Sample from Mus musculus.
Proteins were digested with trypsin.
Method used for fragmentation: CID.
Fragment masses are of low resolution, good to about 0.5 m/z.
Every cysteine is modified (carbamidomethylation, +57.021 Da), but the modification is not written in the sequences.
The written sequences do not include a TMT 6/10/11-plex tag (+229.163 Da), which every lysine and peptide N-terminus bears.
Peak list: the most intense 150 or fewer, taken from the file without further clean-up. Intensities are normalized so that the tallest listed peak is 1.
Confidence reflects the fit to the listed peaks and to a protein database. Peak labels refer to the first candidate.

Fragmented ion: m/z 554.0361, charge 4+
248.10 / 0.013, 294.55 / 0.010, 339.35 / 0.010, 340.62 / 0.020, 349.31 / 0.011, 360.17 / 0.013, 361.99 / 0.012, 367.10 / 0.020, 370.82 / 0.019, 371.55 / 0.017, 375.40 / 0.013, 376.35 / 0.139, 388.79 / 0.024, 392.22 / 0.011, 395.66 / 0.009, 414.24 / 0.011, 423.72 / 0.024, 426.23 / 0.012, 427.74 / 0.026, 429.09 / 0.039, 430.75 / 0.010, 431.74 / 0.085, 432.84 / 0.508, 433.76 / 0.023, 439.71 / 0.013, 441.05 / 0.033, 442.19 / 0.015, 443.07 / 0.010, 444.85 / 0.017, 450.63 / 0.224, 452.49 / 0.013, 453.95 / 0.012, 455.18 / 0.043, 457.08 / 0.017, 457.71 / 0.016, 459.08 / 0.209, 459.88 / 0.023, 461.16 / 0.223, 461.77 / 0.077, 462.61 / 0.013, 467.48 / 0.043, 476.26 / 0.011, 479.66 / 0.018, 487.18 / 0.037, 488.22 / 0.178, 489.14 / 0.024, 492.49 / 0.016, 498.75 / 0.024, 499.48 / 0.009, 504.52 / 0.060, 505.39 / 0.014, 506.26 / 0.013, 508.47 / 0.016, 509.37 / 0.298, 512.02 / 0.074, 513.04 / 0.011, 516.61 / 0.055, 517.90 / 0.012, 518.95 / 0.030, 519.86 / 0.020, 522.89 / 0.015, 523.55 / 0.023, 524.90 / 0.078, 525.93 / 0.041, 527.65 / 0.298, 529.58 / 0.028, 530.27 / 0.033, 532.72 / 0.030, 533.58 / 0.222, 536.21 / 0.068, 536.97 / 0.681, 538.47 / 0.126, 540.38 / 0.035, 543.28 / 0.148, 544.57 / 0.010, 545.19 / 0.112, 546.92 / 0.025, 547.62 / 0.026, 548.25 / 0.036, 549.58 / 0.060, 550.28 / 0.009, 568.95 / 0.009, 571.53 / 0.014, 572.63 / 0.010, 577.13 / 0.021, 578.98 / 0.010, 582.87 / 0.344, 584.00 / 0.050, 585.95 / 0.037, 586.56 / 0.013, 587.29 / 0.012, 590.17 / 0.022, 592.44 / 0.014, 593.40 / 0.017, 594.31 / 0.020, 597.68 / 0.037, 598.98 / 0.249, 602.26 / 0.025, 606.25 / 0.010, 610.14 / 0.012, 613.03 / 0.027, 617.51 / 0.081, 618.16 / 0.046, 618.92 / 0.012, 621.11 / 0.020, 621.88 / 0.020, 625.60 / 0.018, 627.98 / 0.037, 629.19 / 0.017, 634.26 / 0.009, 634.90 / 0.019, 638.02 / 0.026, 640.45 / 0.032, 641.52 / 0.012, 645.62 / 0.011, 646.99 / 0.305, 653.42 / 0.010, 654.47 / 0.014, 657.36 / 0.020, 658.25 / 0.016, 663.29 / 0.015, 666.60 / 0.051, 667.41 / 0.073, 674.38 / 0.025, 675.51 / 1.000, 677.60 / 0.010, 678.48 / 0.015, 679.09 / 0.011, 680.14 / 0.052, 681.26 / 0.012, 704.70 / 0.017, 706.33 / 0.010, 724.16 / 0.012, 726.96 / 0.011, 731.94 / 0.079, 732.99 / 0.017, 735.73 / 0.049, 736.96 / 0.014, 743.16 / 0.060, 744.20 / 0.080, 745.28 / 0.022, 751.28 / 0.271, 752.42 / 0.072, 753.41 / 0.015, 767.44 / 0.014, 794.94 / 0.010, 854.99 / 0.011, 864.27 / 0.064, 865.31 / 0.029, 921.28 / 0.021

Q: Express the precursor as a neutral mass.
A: 2212.115 Da. Working: subtract the proton mass 1.00728 from the m/z, then multiply by 4.

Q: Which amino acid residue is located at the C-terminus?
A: The residue is lysine (K).

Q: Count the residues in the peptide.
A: 15 residues in total.

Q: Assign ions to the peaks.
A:
y1 376.35
y8+++ 431.74
b6++ 432.84
y9+++ 450.63
b7++ 461.16
y10+++ 488.22
y6++ 509.37
y7++ 582.87
b9++ 598.98
y8++ 646.99
y9++ 675.51
b5 751.28
b5 isotope 752.42

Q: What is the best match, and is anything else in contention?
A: SAYEALGQFCCALHK (prob. 99%)

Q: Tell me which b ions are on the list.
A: b5, b6, b7 and b9.

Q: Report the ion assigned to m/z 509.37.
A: Peak m/z 509.37 -> y6++: the last 6 residues (CCALHK), charge 2+.